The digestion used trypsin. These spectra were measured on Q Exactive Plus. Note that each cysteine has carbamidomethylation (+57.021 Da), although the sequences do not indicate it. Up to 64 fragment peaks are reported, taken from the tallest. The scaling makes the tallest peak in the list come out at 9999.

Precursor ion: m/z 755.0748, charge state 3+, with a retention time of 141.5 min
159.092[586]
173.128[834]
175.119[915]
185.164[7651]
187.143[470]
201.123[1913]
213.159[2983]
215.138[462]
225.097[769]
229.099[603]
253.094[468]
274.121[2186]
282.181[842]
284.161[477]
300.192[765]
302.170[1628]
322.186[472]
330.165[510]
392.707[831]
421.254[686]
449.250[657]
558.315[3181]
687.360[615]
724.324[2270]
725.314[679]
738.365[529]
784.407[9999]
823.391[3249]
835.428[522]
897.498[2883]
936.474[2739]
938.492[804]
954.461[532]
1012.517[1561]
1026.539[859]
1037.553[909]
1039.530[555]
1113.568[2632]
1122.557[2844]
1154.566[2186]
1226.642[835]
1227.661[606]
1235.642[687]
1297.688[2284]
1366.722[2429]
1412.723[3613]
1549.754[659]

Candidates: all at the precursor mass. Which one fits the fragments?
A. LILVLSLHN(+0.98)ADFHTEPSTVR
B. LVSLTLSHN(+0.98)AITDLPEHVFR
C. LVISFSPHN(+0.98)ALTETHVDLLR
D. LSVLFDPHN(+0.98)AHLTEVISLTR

Choose B, LVSLTLSHN(+0.98)AITDLPEHVFR.

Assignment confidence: very likely, 95%
Explained peaks:
173.128 → SL-CO internal
175.119 → y(1)
185.164 → a(2)
187.143 → LT-CO internal
201.123 → SL internal
213.159 → b(2)
215.138 → LT internal
225.097 → SH internal
253.094 → HN(+0.98) internal
282.181 → b(3)-H2O
284.161 → SLT-H2O internal
300.192 → b(3)
302.170 → SLT internal
322.186 → y(2)
330.165 → ITD internal
392.707 → y(6)²⁺
421.254 → y(3)
449.250 → y(7)²⁺
558.315 → y(4)
687.360 → y(5)
784.407 → y(6)
897.498 → y(7)
1012.517 → y(8)
1037.553 → b(10)
1113.568 → y(9)
1226.642 → y(10)
1297.688 → y(11)
1366.722 → b(13)
1412.723 → y(12)
1549.754 → y(13)